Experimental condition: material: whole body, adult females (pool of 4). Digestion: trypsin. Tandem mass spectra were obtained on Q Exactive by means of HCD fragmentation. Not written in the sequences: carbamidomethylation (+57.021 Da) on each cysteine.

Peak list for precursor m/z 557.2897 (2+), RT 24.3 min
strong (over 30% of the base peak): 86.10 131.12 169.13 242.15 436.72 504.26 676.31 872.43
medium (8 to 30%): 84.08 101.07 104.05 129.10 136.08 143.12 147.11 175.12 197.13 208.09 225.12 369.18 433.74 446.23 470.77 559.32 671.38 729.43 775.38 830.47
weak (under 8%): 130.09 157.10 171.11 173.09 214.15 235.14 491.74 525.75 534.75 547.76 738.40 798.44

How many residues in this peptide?
Peptide length = 10 residues.

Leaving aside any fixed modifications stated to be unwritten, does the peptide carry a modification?
Modifications to report: none.

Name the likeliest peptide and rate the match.
  LQPVGDPTMR 99%

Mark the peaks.
immonium L/I at 86.10; immonium Q at 101.07; immonium M at 104.05; int(VG-CO) at 129.10; int(VG) at 157.10; int(PV-CO) at 169.13; y1 at 175.12; int(PV) at 197.13; a2 at 214.15; b2-NH3 at 225.12; b2 at 242.15; int(PVGD) at 369.18; y8^2 at 436.72; y9-H2O^2 at 491.74; y4 at 504.26; y6 at 676.31; y7 at 775.38; y8 at 872.43

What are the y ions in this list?
y1, y4, y6, y7 and y8.

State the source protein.
Titin (PSYICH_LOCUS13344, A0A9P0D1M7), residues 1294 to 1303.

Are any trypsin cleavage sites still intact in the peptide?
No missed sites.

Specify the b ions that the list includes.
b2.